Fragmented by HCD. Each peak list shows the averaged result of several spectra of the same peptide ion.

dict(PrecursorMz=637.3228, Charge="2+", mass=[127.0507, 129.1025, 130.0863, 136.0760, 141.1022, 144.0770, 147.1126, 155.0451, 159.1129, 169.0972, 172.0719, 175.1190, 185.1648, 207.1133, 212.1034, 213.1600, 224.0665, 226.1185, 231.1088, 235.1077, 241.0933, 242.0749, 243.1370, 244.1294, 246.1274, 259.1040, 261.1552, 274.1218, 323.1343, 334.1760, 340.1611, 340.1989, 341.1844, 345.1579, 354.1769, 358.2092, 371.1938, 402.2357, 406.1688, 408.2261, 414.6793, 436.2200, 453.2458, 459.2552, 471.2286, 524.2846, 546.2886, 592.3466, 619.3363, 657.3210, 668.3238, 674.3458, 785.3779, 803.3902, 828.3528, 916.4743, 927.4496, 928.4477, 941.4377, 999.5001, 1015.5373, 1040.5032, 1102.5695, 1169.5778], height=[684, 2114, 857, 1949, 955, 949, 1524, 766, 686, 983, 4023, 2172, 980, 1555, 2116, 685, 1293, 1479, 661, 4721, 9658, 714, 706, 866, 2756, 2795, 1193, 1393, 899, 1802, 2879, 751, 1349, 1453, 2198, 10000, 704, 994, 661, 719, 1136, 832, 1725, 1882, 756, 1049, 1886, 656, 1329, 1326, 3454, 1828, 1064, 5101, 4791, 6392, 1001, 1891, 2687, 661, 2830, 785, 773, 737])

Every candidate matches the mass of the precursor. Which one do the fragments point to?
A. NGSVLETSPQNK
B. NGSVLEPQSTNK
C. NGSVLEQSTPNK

NGSVLEQSTPNK, candidate C. For the b and y ions, the match counts are 9 for A, 9 for B and 12 for C.

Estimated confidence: almost certain
Assignments: y(3) 358.2092; b(3)-H2O 241.0933; y(8) 916.4743; y(7) 803.3902; b(2) 172.0719; b(4)-H2O 340.1611; y(9) 1015.5373; b(3) 259.1040; PN internal 212.1034; y(1)-H2O 129.1025; y(5) 546.2886; y(4) 459.2552; y(6) 674.3458; b(5)-H2O 453.2458; y(1) 147.1126; y(3)-NH3 341.1844; y(6)-NH3 657.3210; y(2) 261.1552; y(7)-H2O 785.3779; VL-CO internal 185.1648; a(2) 144.0770; y(2)-NH3 244.1294; y(1)-NH3 130.0863; y(10) 1102.5695; b(2)-NH3 155.0451; y(3)-H2O 340.1989; b(3)-NH3 242.0749; LE internal 243.1370; LEQ internal 371.1938; VL internal 213.1600; a(3) 231.1088